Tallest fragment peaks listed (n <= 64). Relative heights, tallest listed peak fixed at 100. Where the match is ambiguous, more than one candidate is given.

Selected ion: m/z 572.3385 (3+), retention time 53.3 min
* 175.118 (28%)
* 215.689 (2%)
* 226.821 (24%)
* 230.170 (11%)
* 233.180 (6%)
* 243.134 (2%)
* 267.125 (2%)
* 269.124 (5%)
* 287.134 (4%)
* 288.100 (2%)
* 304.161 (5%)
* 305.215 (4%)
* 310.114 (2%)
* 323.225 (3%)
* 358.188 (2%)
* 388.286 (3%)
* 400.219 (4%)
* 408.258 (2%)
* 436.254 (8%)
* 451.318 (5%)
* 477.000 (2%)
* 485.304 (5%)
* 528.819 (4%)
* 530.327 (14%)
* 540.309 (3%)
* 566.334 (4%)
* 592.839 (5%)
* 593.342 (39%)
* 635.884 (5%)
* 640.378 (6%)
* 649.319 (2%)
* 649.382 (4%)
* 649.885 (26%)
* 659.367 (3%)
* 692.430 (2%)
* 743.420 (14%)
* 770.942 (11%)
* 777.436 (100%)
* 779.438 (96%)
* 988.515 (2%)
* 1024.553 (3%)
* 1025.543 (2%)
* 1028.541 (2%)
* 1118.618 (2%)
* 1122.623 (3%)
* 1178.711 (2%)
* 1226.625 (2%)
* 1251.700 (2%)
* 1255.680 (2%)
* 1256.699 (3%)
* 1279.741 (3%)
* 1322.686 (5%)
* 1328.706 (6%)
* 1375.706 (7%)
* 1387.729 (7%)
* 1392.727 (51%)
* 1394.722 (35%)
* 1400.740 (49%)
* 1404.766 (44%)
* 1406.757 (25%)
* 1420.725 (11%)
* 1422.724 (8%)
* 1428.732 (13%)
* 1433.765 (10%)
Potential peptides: {"(tmtpro)-MTK(tmtpro)SELIER": "confident"}
Modified residues: a TMTpro tag on the N-terminus and a TMTpro tag on K3
Theoretical neutral mass: 1713.9944 Da
Matched intensity: 23%
Precursor neutral mass: 1713.994 Da
Residues whose order the peaks leave open: none
Ion assignments: y1 = 175.118, y2 = 304.161, y4 = 530.327, y5 = 659.367, y7 = 1178.711, y8 = 1279.741, y8 2+ = 640.378, b1 = 436.254, b3 2+ = 485.304, b4 2+ = 528.819, b5 2+ = 593.342, b6 2+ = 649.885, b8 2+ = 770.942, y2-NH3 = 287.134, y3-NH3 = 400.219, a1 = 408.258, parent-H2O 3+ = 566.334, int K(tmtpro)SE = 649.382, tag ion = 305.215

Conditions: For digestion, trypsin was used. Measured on Orbitrap Fusion Lumos.